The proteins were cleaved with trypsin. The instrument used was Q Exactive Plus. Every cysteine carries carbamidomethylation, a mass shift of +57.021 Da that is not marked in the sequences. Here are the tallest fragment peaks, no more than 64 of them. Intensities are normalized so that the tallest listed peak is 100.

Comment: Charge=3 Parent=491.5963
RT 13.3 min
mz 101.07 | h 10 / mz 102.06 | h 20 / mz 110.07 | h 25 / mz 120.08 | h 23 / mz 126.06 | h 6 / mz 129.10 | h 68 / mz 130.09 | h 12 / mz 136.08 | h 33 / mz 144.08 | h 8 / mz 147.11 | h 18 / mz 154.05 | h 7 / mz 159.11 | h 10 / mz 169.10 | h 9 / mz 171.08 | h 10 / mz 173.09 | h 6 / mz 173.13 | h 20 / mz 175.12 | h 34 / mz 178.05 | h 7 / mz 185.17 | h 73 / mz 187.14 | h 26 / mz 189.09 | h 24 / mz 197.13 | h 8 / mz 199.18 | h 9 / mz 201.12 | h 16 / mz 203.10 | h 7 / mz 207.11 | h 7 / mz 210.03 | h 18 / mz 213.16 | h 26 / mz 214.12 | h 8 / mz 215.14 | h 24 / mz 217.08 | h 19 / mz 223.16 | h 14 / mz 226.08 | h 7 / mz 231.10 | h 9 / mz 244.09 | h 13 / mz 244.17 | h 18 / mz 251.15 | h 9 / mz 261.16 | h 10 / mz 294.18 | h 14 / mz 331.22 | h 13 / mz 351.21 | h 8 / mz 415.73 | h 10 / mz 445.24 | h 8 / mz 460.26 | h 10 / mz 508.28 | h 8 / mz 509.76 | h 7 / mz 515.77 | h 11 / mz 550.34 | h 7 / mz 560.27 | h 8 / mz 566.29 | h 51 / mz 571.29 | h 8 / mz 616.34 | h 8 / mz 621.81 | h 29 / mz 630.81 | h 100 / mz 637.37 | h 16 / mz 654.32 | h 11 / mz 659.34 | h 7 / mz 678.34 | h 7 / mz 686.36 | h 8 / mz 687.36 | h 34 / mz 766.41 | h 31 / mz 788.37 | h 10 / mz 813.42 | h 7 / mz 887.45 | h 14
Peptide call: VLETAEEIQERR (confidence 0.99)
Modified residues: none
Elemental formula: C61H105N19O23
Calculated monoisotopic mass: 1471.7631 Da
Cleavages seen: 8 of 11
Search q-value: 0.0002
Interpreted peaks:
mz 101.07 | h 10 | id immonium Q / mz 102.06 | h 20 | id immonium E / mz 110.07 | h 25 | id none / mz 120.08 | h 23 | id none / mz 126.06 | h 6 | id none / mz 129.10 | h 68 | id none / mz 130.09 | h 12 | id none / mz 136.08 | h 33 | id none / mz 144.08 | h 8 | id none / mz 147.11 | h 18 | id none / mz 154.05 | h 7 | id none / mz 159.11 | h 10 | id none / mz 169.10 | h 9 | id none / mz 171.08 | h 10 | id none / mz 173.09 | h 6 | id none / mz 173.13 | h 20 | id none / mz 175.12 | h 34 | id y(1)+ / mz 178.05 | h 7 | id none / mz 185.17 | h 73 | id a(2)+ / mz 187.14 | h 26 | id none / mz 189.09 | h 24 | id none / mz 197.13 | h 8 | id none / mz 199.18 | h 9 | id none / mz 201.12 | h 16 | id none / mz 203.10 | h 7 | id none / mz 207.11 | h 7 | id none / mz 210.03 | h 18 | id none / mz 213.16 | h 26 | id b(2)+ / mz 214.12 | h 8 | id none / mz 215.14 | h 24 | id none / mz 217.08 | h 19 | id none / mz 223.16 | h 14 | id none / mz 226.08 | h 7 | id none / mz 231.10 | h 9 | id none / mz 244.09 | h 13 | id none / mz 244.17 | h 18 | id none / mz 251.15 | h 9 | id none / mz 261.16 | h 10 | id none / mz 294.18 | h 14 | id none / mz 331.22 | h 13 | id y(2)+ / mz 351.21 | h 8 | id y(5)++ / mz 415.73 | h 10 | id y(6)++ / mz 445.24 | h 8 | id none / mz 460.26 | h 10 | id none / mz 508.28 | h 8 | id none / mz 509.76 | h 7 | id none / mz 515.77 | h 11 | id y(8)++ / mz 550.34 | h 7 | id none / mz 560.27 | h 8 | id none / mz 566.29 | h 51 | id y(9)++ / mz 571.29 | h 8 | id y(4)-NH3+ / mz 616.34 | h 8 | id none / mz 621.81 | h 29 | id y(10)-H2O++ / mz 630.81 | h 100 | id y(10)++ / mz 637.37 | h 16 | id none / mz 654.32 | h 11 | id none / mz 659.34 | h 7 | id none / mz 678.34 | h 7 | id none / mz 686.36 | h 8 | id none / mz 687.36 | h 34 | id y(11)++ / mz 766.41 | h 31 | id none / mz 788.37 | h 10 | id none / mz 813.42 | h 7 | id y(6)-NH3+ / mz 887.45 | h 14 | id none